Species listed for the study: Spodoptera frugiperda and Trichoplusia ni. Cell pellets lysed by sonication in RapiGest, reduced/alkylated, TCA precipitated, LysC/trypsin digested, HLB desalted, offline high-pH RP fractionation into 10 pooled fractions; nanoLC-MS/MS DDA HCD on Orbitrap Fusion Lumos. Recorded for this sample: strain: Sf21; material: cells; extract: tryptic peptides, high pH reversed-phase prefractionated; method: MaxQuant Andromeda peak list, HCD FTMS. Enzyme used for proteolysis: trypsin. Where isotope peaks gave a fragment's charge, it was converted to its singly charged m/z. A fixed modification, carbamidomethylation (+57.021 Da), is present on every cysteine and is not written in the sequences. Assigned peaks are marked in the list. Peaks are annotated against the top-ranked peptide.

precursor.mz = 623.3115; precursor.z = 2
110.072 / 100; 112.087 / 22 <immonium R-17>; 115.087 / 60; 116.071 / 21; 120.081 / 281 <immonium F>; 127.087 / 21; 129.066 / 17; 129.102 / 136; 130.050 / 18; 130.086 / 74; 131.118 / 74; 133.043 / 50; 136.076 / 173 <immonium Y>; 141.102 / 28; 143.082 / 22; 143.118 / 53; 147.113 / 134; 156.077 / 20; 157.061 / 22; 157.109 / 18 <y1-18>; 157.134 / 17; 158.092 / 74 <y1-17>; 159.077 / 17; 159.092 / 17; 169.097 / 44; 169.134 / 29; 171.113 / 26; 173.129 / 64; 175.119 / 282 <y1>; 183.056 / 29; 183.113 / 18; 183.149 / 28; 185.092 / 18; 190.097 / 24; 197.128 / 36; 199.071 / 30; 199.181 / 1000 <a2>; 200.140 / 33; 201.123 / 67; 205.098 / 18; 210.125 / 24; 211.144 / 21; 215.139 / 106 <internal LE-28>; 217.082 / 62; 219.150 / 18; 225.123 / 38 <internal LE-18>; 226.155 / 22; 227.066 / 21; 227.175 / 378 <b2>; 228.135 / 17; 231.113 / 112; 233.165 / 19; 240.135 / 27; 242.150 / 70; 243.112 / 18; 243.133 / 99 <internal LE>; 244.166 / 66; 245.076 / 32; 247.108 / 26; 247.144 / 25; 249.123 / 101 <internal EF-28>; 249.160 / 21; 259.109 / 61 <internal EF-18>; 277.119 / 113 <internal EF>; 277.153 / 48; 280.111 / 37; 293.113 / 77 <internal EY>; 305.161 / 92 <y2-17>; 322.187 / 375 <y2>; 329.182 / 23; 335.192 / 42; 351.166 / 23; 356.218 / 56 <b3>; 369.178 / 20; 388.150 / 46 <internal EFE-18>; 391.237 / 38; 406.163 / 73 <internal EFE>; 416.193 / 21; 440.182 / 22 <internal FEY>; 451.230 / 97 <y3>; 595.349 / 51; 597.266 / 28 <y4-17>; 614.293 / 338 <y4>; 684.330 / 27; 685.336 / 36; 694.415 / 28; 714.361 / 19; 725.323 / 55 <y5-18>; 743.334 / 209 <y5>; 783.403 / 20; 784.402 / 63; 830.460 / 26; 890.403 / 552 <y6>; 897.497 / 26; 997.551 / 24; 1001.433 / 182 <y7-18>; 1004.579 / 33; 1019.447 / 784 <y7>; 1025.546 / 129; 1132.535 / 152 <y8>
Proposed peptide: LLEFEYEFR, 99%
Share of listed intensity explained: 69%
Precursor neutral mass: 1244.608 Da
Order not fixed by the main ion series: none